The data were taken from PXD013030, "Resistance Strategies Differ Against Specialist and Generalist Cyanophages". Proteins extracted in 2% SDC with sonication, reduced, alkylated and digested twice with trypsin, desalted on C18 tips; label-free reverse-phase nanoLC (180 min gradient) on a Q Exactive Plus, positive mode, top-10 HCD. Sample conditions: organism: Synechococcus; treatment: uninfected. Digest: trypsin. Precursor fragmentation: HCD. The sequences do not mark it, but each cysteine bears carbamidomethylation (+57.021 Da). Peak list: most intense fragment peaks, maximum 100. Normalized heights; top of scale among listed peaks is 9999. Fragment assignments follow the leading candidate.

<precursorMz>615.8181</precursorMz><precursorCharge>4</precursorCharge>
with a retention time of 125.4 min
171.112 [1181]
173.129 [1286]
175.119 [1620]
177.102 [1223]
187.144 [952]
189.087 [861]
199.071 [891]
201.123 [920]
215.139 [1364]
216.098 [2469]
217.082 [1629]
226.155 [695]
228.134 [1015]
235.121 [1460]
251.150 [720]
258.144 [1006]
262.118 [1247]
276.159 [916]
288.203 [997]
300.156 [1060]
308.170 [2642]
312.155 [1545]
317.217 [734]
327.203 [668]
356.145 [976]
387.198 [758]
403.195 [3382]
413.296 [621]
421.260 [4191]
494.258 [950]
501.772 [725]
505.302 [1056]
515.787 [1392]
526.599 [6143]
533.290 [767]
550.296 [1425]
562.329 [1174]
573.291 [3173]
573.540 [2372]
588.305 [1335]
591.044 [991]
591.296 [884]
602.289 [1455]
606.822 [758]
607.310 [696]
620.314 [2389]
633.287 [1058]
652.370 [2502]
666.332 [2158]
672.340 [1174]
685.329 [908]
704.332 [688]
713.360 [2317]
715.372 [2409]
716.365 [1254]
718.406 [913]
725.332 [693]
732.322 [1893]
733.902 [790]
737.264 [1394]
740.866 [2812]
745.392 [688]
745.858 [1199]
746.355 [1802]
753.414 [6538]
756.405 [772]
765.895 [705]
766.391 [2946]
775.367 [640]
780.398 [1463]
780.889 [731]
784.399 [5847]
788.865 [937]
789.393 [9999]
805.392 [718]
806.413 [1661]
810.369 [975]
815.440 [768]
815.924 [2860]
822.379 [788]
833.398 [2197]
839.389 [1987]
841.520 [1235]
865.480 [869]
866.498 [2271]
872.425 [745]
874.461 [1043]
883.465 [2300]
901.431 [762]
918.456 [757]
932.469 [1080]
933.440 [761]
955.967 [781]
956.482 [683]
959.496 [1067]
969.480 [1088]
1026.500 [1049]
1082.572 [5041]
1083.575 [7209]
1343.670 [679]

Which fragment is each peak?
| m/z | ion |
|---|---|
| 789.393 | y13^2 |
| 526.599 | y13^3 |
| 784.399 | b7 |
| 1082.572 | y9-NH3 |
| 421.260 | b4 |
| 573.291 | y19^4 |
| 766.391 | b7-H2O |
| 740.866 | y12^2 |
| 308.170 | b3 |
| 573.540 | y19^4 iso1 |
| 713.360 | b6 |
| 883.465 | b8 |
| 746.355 | b13^2 iso1 |
| 780.398 | y13-H2O^2 |
| 550.296 | b5 |
| 841.520 | y7 |
| 745.858 | b13^2 |
| 171.112 | b2 |
| 672.340 | y11^2 |
| 258.144 | y2-H2O |
| 591.044 | y20^4 |
| 356.145 | int(EEP) |
| 810.369 | b14^2 |
| 276.159 | y2 |
| 591.296 | y20^4 iso1 |
| 955.967 | y16^2 |
| 756.405 | a7 |
| 780.889 | y13-NH3^2 |
| 1343.670 | y11 |

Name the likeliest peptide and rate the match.
1. VAHLEYAVPHDEEEPKNILEK 0.99